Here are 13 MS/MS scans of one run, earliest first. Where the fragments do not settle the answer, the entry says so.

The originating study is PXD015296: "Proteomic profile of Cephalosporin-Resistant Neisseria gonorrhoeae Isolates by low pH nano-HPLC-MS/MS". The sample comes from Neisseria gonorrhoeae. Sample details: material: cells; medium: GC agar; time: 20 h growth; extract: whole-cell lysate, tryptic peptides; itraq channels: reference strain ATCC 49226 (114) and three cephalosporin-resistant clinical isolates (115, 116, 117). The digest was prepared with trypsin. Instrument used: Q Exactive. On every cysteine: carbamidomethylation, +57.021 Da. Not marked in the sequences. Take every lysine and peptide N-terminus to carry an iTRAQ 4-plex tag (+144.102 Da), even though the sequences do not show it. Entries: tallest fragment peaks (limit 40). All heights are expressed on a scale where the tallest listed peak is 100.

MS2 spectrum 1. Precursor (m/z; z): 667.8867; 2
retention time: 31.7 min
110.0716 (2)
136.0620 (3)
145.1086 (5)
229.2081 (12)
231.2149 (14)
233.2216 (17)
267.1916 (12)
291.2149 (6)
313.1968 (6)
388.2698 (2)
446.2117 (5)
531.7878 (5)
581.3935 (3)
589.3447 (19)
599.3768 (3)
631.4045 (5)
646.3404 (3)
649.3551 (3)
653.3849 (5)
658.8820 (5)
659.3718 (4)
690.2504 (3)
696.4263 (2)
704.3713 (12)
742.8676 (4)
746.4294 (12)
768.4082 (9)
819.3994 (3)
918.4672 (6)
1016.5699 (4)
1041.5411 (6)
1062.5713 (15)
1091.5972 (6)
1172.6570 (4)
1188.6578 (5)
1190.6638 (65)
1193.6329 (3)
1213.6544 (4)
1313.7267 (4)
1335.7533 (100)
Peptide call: VKDDLYK with a sodium ion in place of a proton (+21.982 Da) (unlocalised) - toss-up
Annotation: y1 = 291.2149; y4 = 704.3713; y5 = 819.3994; y6 = 1091.5972; b3 = 631.4045; b4 = 768.4082; prec-H2O(2+) = 658.8820; prec-NH3(2+) = 659.3718; cleaved tag = 145.1086

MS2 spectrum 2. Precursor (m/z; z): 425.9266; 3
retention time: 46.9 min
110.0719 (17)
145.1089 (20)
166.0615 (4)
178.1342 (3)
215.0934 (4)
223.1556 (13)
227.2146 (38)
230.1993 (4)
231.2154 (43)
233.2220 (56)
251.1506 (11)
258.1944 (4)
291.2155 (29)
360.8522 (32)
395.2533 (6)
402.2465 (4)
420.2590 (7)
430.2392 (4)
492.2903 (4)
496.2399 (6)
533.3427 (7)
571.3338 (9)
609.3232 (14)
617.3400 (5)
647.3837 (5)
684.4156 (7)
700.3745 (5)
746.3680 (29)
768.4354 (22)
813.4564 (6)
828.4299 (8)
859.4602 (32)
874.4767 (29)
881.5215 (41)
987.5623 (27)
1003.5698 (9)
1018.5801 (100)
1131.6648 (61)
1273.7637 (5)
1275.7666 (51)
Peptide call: not identified

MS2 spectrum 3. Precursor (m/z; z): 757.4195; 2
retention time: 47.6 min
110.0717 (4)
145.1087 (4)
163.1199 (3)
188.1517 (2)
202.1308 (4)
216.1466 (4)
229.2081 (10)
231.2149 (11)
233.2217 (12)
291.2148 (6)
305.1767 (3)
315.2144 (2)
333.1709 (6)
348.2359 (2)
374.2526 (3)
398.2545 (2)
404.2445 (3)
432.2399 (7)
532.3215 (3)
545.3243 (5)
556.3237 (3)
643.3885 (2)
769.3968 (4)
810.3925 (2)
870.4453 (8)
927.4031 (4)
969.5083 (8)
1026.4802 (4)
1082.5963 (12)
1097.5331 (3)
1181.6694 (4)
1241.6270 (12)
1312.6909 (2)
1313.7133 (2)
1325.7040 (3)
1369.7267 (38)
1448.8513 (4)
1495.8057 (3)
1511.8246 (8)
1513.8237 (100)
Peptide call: unknown

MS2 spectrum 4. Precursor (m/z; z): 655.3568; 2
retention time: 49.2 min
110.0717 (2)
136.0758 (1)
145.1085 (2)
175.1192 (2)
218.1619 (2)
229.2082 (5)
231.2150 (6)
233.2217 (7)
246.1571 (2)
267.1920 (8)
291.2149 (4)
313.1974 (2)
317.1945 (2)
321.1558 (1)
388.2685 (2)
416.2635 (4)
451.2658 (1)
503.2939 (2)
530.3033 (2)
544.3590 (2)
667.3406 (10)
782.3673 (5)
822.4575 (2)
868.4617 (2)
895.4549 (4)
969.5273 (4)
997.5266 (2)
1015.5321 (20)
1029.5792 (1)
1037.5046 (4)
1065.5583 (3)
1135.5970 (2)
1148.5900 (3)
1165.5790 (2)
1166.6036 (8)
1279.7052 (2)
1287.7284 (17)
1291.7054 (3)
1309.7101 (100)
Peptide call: no reliable match

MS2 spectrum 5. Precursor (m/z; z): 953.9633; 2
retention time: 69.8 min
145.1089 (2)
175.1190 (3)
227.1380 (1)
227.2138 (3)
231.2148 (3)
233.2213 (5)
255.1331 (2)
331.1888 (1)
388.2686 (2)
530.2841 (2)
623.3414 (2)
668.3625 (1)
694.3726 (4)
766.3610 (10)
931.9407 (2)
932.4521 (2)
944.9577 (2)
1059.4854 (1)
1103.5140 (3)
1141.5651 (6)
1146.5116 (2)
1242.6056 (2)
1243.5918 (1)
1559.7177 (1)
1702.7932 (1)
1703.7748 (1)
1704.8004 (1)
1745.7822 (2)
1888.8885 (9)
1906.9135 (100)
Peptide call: WAQVDGLNGYPTYTR with a sodium ion in place of a proton (+21.982 Da) (unlocalised) - toss-up
Annotation: y1 = 175.1190; y10 = 1141.5651; b1 = 331.1888; b3 = 530.2841; b5 = 766.3610; y14-NH3 = 1559.7177; prec-H2O(2+) = 944.9577; prec = 1906.9135; cleaved tag = 145.1089

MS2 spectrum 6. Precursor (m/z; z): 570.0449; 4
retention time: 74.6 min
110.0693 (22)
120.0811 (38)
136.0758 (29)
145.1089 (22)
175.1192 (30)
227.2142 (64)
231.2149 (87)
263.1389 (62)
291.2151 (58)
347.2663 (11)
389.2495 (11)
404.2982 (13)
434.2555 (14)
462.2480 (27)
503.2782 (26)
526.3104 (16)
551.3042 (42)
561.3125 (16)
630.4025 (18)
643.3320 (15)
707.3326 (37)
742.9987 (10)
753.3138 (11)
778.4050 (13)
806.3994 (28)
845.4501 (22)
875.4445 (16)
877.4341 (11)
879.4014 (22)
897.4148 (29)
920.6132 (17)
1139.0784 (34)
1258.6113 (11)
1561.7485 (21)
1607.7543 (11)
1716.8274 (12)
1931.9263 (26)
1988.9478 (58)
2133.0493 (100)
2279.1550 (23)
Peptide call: no confident match

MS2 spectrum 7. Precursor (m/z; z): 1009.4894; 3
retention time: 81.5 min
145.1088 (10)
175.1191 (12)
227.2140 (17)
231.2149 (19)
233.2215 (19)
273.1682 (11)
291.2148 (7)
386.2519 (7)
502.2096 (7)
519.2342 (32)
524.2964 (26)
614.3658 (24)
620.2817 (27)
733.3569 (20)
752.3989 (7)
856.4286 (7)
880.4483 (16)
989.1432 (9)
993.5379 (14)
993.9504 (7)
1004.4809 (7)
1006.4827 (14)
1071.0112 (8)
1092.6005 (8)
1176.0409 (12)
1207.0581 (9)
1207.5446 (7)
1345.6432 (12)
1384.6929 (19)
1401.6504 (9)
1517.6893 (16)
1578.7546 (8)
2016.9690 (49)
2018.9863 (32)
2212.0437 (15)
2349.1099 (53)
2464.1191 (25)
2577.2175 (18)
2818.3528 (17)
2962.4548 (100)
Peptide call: QLLDHAAENSYGLPAFNVNNLEQM(+15.99)R and a sodium ion in place of a proton (+21.982 Da), position not fixed by the fragments - toss-up
Annotation: y1 = 175.1191; y21(2+) = 1207.0581; b1 = 273.1682; b2 = 386.2519; b4 = 614.3658; b12(2+) = 733.3569; b13 = 1578.7546; b17(2+) = 1004.4809; b22 = 2577.2175; y7-CH4SO = 856.4286; y12-CH4SO = 1384.6929; y20-CH4SO = 2212.0437; y21-CH4SO = 2349.1099; y22-CH4SO = 2464.1191; cleaved tag = 145.1088

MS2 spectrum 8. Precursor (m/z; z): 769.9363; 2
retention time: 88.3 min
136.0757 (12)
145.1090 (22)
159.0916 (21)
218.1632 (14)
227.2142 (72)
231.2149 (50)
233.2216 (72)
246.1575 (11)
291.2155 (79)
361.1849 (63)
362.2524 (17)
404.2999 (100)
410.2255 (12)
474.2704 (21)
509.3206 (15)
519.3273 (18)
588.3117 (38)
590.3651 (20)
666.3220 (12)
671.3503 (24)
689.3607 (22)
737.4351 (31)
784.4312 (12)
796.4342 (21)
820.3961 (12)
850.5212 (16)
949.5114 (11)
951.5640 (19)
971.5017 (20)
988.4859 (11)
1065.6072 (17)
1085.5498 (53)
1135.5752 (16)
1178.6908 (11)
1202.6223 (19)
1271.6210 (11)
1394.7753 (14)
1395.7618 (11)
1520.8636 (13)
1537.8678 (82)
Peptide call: TDLNTLFAN(+0.98)LK - near certain
Annotation: y1 = 291.2155; y2 = 404.2999; y3 = 519.3273; y4 = 590.3651; y5 = 737.4351; y6 = 850.5212; y7 = 951.5640; y8 = 1065.6072; y9 = 1178.6908; b1 = 246.1575; b2 = 361.1849; b3 = 474.2704; b4 = 588.3117; b5 = 689.3607; b7 = 949.5114; b9 = 1135.5752; b5-H2O = 671.3503; b6-H2O = 784.4312; a1 = 218.1632; cleaved tag = 145.1090

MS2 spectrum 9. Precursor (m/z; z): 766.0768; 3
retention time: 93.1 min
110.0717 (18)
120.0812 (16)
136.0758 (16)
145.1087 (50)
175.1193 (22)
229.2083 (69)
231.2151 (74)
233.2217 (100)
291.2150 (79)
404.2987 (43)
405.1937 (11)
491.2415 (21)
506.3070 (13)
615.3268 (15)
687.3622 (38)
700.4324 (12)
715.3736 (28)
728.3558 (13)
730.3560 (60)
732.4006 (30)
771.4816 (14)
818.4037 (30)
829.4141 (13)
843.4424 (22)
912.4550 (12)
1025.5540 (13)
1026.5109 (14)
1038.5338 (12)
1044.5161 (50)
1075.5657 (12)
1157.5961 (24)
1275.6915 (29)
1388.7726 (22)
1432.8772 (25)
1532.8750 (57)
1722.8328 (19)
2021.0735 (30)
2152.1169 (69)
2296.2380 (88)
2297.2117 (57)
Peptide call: MTGGPVMIQVLEGENAVLK with a sodium ion in place of a proton (+21.982 Da); the site is not settled - toss-up
Annotation: y1 = 291.2150; y2 = 404.2987; y18 = 2021.0735; b4 = 491.2415; b6 = 687.3622; b7 = 818.4037; b15 = 1722.8328; prec = 2296.2380; cleaved tag = 145.1087

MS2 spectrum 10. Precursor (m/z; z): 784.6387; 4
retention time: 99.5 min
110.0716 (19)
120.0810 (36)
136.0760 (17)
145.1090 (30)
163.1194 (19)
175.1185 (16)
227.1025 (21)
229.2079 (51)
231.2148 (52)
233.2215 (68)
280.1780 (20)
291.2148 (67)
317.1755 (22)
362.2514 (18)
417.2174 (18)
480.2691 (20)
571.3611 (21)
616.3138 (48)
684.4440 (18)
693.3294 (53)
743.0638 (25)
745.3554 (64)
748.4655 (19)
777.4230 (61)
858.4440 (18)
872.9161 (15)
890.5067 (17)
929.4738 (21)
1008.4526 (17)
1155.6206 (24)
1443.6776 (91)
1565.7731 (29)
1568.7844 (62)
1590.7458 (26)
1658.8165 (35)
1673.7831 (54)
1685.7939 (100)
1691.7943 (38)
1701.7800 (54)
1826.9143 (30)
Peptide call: LVVDLYPHGMDADDPM(+15.99)MALLN(+0.98)GSLNK at M+1 - long shot / LVVDLYPHGMDADDPM(+15.99)MALLNGSLN(+0.98)K at M+1 - long shot
Annotation (best match): y1 = 291.2148; y6 = 777.4230; y7 = 890.5067; b4 = 571.3611; b5 = 684.4440; b14 = 1685.7939; immonium H = 110.0716; immonium Y = 136.0760; cleaved tag = 145.1090

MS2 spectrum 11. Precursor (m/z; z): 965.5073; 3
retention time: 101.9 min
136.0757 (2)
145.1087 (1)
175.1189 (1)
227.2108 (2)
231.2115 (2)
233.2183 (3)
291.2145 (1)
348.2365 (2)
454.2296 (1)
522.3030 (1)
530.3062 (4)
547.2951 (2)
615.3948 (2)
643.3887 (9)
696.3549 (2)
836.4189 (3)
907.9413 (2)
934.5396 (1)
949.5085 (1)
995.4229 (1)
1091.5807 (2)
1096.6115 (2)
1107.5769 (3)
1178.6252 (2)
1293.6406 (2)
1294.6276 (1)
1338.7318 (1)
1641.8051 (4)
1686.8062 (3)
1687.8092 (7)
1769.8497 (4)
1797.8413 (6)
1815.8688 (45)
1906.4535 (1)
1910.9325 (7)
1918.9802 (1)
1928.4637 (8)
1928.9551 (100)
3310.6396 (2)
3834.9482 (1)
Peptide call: LSQGIPLGGELEYVDAGTLAQAVYER at M+1 - very likely
Annotation: y1 = 175.1189; y7 = 836.4189; y8 = 949.5085; y10 = 1107.5769; y11 = 1178.6252; y12 = 1293.6406; b4 = 530.3062; b5 = 643.3887; b10 = 1096.6115; b12 = 1338.7318; a5 = 615.3948; immonium Y = 136.0757; cleaved tag = 145.1087

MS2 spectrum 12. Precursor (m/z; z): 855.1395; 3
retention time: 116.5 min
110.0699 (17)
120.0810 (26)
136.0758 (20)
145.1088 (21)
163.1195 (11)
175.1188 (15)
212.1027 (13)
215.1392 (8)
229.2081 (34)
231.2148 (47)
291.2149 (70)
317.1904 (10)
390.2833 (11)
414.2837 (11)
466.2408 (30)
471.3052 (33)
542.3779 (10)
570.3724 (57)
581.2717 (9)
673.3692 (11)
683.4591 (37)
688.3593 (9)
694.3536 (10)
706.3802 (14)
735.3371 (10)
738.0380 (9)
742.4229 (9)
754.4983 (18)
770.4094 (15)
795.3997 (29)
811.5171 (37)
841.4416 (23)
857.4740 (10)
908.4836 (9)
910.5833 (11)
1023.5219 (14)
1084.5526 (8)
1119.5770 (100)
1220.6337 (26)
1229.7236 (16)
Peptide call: VGLGVIAGVGFDITPNLTLDAGYR at M+1 - near certain
Annotation: y1 = 175.1188; y4 = 466.2408; y5 = 581.2717; y6 = 694.3536; y7 = 795.3997; y8 = 908.4836; y10 = 1119.5770; y11 = 1220.6337; b3 = 414.2837; b4 = 471.3052; b5 = 570.3724; b6 = 683.4591; b7 = 754.4983; b8 = 811.5171; b9 = 910.5833; a5 = 542.3779; PN internal = 212.1027; IT internal = 215.1392; immonium F = 120.0810; immonium Y = 136.0758; cleaved tag = 145.1088

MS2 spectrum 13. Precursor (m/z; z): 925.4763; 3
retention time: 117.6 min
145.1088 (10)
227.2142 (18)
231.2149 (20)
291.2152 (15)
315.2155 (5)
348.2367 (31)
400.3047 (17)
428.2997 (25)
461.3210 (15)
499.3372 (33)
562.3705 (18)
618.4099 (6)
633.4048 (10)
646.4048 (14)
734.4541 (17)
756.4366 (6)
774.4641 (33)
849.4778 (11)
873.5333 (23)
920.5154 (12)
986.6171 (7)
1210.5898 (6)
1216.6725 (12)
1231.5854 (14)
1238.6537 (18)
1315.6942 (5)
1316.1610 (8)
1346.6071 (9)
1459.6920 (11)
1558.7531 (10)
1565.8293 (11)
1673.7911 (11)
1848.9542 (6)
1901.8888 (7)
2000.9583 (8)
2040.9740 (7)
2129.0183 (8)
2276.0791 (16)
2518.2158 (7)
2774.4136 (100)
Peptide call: LGLAFQVIDDVLDCEADTATLGK with a sodium ion in place of a proton (+21.982 Da); the site is not settled - very likely
Annotation: y1 = 291.2152; y2 = 348.2367; y3 = 461.3210; y4 = 562.3705; y5 = 633.4048; y6 = 734.4541; y7 = 849.4778; y8 = 920.5154; y11 = 1346.6071; y12 = 1459.6920; y13 = 1558.7531; y14 = 1673.7911; y16 = 1901.8888; y17 = 2000.9583; y18 = 2129.0183; y19 = 2276.0791; b2 = 315.2155; b3 = 428.2997; b4 = 499.3372; b5 = 646.4048; b6 = 774.4641; b7 = 873.5333; b8 = 986.6171; b10 = 1216.6725; b13 = 1565.8293; b17 = 2040.9740; a3 = 400.3047; a5 = 618.4099; prec = 2774.4136; cleaved tag = 145.1088